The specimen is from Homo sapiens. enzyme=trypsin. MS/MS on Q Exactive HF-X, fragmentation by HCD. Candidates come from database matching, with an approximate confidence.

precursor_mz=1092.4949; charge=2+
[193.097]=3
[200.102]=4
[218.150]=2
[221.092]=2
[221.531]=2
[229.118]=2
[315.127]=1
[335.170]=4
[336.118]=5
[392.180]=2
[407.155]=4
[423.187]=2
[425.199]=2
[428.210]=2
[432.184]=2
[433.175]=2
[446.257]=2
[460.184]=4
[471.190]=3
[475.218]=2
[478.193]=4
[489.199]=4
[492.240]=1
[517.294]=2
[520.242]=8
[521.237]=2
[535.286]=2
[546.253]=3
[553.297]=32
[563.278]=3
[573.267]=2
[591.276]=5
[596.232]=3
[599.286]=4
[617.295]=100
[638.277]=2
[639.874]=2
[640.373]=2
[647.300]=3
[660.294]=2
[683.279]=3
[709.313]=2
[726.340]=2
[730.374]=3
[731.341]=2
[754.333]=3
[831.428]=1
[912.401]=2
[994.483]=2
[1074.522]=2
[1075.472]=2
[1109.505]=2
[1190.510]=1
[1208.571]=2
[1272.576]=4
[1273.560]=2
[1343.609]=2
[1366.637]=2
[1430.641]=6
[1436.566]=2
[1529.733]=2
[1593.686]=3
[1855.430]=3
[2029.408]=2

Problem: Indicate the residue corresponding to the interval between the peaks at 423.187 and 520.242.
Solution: Difference 97.055, in line with proline (P) (residue mass 97.053).

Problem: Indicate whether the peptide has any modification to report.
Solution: Yes. Modification entry: oxidation on M17.

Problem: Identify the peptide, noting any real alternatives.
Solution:
* AAGYDLYSAYDYTIPPM(+15.99)EK, 0.99

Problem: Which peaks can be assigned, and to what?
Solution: 617.295 -> y5 | 553.297 -> y5-CH4SO | 520.242 -> y4 | 1430.641 -> y12 | 591.276 -> b6 | 336.118 -> int(GYD) | 460.184 -> b5-H2O | 478.193 -> b5 | 407.155 -> int(AGYD) | 599.286 -> y5-H2O | 200.102 -> b3 | 1272.576 -> y10 | 754.333 -> b7 | 471.190 -> int(PPM(+15.99)E) | 730.374 -> y6 | 1593.686 -> y13 | 546.253 -> y9-H2O++ | 193.097 -> int(GY-CO) | 563.278 -> a6 | 1366.637 -> y12-CH4SO | 1109.505 -> y9 | 423.187 -> y3 | 994.483 -> y8 | 726.340 -> a7 | 392.180 -> int(YDL) | 221.092 -> int(GY) | 1343.609 -> y11 | 912.401 -> b9 | 1075.472 -> b10 | 1208.571 -> y10-CH4SO | 1436.566 -> b13-H2O | 573.267 -> b6-H2O | 229.118 -> int(DL) | 1190.510 -> b11 | 831.428 -> y7

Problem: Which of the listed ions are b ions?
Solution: b3, b5, b6, b7, b9, b10 and b11.

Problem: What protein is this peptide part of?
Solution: Deoxyuridine 5'-triphosphate nucleotidohydrolase, mitochondrial (DUT, P33316), residues 133 to 151.

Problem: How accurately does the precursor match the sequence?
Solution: Calculated m/z: 1092.4957; error: -0.8 ppm.